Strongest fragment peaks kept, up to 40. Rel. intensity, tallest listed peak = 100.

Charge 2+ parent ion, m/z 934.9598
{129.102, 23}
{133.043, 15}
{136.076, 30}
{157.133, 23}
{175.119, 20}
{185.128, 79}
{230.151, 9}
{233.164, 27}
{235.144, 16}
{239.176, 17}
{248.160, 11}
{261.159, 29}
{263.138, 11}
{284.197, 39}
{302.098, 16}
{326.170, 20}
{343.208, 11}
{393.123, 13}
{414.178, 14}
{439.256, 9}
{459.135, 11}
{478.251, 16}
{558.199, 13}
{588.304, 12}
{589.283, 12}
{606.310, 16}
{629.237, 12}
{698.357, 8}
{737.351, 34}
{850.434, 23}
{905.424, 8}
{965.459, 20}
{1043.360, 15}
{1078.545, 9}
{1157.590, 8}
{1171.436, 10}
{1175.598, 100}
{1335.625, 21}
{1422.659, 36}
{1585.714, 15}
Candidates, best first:
#1 IAVYSC[Carbamidomethyl]PLDIMQTETK [0.99]
Modifications: carbamidomethylation on C6 | Formula: C81H133N19O27S2 | Error: -0.5 ppm | Backbone bonds with an ion: 12 of 15 | From protein: T-complex protein 1 subunit theta (DPMN_046421, A0A9D4I0I3) | Residues: 185-200
Fragment annotation:
- y2, 248.16
- y4, 478.25
- y5, 606.31
- y6, 737.35
- y7, 850.43
- y8, 965.46
- y9, 1078.55
- y10, 1175.60
- y10^2+, 588.30
- y11, 1335.63
- y12, 1422.66
- y13, 1585.71
- b2, 185.13
- b3, 284.20
- y1-18, 129.10
- y2-18, 230.15
- y5-17, 589.28
- y10-18, 1157.59
- a2, 157.13
- int. VY-28, 235.14
- int. VY, 263.14
- int. PLD, 326.17
- int. PLDI, 439.26
- int. PLDIMQ, 698.36
- C(cam) immonium, 133.04
- Y immonium, 136.08

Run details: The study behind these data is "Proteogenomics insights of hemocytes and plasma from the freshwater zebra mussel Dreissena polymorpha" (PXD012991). Taxon: Dreissena polymorpha. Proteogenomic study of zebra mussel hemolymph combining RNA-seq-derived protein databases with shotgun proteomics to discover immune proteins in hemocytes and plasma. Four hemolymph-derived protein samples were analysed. Protein cleavage by trypsin. Mass spectrometer used: Q Exactive.